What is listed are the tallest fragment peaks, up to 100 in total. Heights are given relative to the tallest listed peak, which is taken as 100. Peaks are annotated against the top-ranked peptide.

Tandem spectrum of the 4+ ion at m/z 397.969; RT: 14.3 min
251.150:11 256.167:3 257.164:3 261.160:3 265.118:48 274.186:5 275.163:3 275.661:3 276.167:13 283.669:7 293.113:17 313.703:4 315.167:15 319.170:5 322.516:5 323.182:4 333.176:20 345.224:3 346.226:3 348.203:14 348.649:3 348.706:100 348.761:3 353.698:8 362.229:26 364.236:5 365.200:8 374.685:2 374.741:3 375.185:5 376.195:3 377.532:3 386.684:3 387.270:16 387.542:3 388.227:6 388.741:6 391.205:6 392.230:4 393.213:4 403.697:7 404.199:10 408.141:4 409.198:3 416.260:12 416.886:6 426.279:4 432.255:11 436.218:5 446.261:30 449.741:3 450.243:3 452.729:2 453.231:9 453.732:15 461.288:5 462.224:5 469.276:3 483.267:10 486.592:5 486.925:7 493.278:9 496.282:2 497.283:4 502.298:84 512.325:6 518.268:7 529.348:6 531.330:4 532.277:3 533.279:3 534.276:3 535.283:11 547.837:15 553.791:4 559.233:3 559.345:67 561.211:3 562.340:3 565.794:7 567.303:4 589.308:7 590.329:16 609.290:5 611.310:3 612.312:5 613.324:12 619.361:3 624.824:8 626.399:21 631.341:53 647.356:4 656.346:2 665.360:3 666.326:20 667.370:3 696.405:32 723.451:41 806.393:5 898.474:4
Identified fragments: [(432.255, "y4"), (624.824, "y12^2+"), (518.268, "y9^2+"), (589.308, "y11^2+"), (416.886, "y12^3+"), (319.170, "y3"), (393.213, "y11^3+"), (553.791, "y10^2+"), (898.474, "y8"), (531.330, "y5"), (665.360, "y13-18^2+"), (257.164, "y5-18^2+"), (450.243, "y8^2+ 13C"), (449.741, "y8^2+"), (452.729, "b9-17^2+")]
Best hit: LQVAAAHTEHVLGSR 65%
Measured neutral mass: 1587.847 Da

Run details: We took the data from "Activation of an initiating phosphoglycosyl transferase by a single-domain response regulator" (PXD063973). The sample originates from Myxococcus xanthus DK 1622. Sample details: strain: DK1622 background; material: cells. The proteins were cleaved with trypsin. The instrument in this experiment was Orbitrap Exploris 480; ions were fragmented by HCD.